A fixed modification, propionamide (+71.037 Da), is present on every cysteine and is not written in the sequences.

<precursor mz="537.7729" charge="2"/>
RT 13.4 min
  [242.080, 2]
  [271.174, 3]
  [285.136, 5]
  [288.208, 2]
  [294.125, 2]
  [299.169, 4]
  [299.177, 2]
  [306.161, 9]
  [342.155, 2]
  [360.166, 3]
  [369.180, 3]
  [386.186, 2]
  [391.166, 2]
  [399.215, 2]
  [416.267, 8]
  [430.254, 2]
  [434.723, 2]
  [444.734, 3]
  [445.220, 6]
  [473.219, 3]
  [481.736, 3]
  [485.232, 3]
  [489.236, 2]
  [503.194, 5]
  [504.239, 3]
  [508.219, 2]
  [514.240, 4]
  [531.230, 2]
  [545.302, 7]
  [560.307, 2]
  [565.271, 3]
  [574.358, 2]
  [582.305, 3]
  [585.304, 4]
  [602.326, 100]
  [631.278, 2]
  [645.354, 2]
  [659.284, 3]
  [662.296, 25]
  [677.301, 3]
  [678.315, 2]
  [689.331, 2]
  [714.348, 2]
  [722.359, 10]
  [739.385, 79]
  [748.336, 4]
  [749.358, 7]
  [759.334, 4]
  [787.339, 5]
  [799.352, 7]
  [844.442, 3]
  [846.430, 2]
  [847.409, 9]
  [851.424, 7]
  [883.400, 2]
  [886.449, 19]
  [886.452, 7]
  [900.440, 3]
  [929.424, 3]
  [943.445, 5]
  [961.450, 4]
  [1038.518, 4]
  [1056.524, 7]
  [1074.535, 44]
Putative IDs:
* STFHGEQLR, probability 99%
Formula: C46H71N15O15 | Error: +5.4 ppm | Source protein: Serine/threonine-protein kinase MARK1 (MARK1, Q9P0L2) | Species: Homo sapiens | Neutral mass: 1073.531 Da | Order taken from the database: S1-T2, L8-R9
Fragment assignments:
* 288.21 = y2+
* 416.27 = y3+
* 545.30 = y4+
* 602.33 = y5+
* 739.39 = y6+
* 886.45 = y7+
* 473.22 = b4+
* 659.28 = b6+
* 787.34 = b7+
* 271.17 = y2-NH3+
* 585.30 = y5-NH3+
* 722.36 = y6-NH3+
* 434.72 = y7-H2O++
* 883.40 = b8-NH3+
* 445.22 = a4+
* 1074.54 = prec+
* 285.14 = int. FH
* 342.16 = int. FHG
* 386.19 = int. TFH

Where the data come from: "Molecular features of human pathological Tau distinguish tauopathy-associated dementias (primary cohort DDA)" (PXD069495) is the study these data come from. Biological source: Homo sapiens. Recorded for this sample: material: cerebral cortex; clinical group: chronic traumatic encephalopathy; extract: sarkosyl-insoluble fraction. The protease here was trypsin. Instrument for these spectra: timsTOF Pro.